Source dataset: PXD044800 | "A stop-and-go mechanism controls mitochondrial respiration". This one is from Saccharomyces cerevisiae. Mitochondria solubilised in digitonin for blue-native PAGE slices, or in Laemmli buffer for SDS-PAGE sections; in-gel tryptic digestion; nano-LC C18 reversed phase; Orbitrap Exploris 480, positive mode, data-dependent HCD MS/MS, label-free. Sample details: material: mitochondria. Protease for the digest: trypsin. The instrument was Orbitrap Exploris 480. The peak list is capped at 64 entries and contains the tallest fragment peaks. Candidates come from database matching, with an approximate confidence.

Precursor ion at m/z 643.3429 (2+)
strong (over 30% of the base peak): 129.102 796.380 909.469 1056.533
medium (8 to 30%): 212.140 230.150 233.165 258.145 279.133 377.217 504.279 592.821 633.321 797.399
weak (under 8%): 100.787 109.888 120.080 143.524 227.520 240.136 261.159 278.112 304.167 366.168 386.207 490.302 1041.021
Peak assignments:
y(4) 504.28
y(5) +E 633.32
y(6) +Y 796.38
y(7) +I 909.47
y(8) +F 1056.53
y(9) 2+ +K 592.82
b(2) +TK 230.15
b(3) +F 377.22
b(4) +I 490.30
y(1)-H2O 129.10
y(2)-NH3 258.15
y(3)-NH3 386.21
b(2)-H2O 212.14
internal FI-CO 233.17
internal FI 261.16
Imm-F 120.08
What it could be:
1) TKFIYETQQK 99%
Calculated monoisotopic mass: 1284.6714 Da
Precursor mass error: -0.1 ppm
Cleavages seen: 6 of 9
Measured neutral mass: 1284.671 Da
Order not shown by the fragments: T7-K10